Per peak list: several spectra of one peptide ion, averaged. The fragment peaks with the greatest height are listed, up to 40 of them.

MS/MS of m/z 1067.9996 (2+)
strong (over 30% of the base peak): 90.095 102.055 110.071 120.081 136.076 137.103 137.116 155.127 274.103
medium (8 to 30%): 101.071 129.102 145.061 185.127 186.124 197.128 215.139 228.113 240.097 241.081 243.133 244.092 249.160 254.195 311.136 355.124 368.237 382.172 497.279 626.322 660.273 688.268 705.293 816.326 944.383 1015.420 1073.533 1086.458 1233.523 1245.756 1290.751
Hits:
* YGENSHQQAAFYIEENVK[Label:13C(6)15N(2)] | 99%
Modifications: a heavy SILAC label on K18 | Elemental formula: C88[13C]6H135N23[15N]2O32 | Theoretical neutral mass: 2133.9847 Da | Backbone bonds with an ion: 11 of 17 | Species: Escherichia coli | Order taken from the database: Y1-H6, Y12-I13
Peak labels: 155.127 (y1), 254.195 (y2), 368.237 (y3), 497.279 (y4), 626.322 (y5), 688.268 (b6), 816.326 (b7), 944.383 (b8), 1015.420 (b9), 1086.458 (b10), 1233.523 (b11), 137.116 (y1-18), 660.273 (a6), 215.139 (int IE-28), 243.133 (int IE), 244.092 (int EN), 311.136 (int FY), 382.172 (int AFY), 101.071 (imm(Q)), 102.055 (imm(E)), 110.071 (imm(H)), 120.081 (imm(F)), 136.076 (imm(Y))

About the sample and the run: Sample source (organism): Escherichia coli. Method used for fragmentation: HCD.